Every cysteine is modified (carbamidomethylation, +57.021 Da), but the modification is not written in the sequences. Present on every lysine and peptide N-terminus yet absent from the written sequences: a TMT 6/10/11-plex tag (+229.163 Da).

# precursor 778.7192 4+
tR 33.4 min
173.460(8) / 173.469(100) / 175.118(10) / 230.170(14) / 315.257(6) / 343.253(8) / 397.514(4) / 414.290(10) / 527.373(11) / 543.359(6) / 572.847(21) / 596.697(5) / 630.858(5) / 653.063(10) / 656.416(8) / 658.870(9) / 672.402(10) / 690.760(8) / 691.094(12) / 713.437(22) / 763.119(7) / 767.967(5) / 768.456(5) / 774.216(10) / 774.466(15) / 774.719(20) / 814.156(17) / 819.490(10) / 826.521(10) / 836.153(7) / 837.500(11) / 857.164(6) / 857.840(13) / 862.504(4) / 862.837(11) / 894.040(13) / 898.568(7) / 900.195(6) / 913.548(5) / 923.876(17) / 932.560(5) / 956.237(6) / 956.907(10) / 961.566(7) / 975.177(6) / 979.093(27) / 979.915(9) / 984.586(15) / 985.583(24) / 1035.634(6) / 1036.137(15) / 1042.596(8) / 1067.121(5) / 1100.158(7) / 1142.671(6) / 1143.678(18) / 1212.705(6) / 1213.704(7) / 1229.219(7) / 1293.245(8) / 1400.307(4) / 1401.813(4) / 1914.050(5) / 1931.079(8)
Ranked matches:
1. IAIEGLSELGILKGDKDEILAAR (0.99)
PTMs: only the fixed ones
Chemical formula: C131[13C]12H246N31[15N]3O41
Calculated monoisotopic mass: 3110.8523 Da
Error: -1.5 ppm
Bond coverage: 19 of 22
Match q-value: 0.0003
Species: Chaetomium thermophilum
Residues whose order the peaks leave open: G14-D15, K16-D17
Marked peaks: y1 at 175.118, tag ion at 230.170, a1 at 315.257, b1 at 343.253, b2 at 414.290, b3 at 527.373, y5 at 543.359, y8++ at 572.847, y14+++ at 653.063, b4 at 656.416, y10++ at 658.870, y6 at 672.402, y15+++ at 690.760, y15+++ M+1 at 691.094, b5 at 713.437, prec-H2O++++ at 774.216, prec-NH3++++ at 774.466, prec-NH3++++ M+1 at 774.719, b17+++ at 814.156, y19+++ at 819.490, b6 at 826.521, y11++ at 837.500, b18+++ at 857.164, y20+++ at 862.504, y20+++ M+1 at 862.837, y12++ at 894.040, b13++ at 898.568, y21+++ at 900.195, b7 at 913.548, y22+++ at 923.876, b20+++ at 932.560, b21+++ at 956.237, y14++ at 979.093, b22+++ at 979.915, b15++ at 984.586, y15++ at 1035.634, y15++ M+1 at 1036.137, b8 at 1042.596, y16++ at 1100.158, y17++ at 1143.678, b10 at 1212.705, b10 M+1 at 1213.704, y20++ at 1293.245

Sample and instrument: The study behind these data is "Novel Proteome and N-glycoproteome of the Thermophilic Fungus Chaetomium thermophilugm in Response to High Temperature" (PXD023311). The sample was taken from Thermochaetoides thermophila. Experimental condition: strain: CGMCC 3.17990; material: mycelium; medium: CCM medium; time: 3 days growth; temperature: 30, 50 and 55 °C mixed in one TMT set; fraction: 12. The sample was digested using trypsin. Spectra were acquired by HCD fragmentation; the instrument was Q Exactive Plus.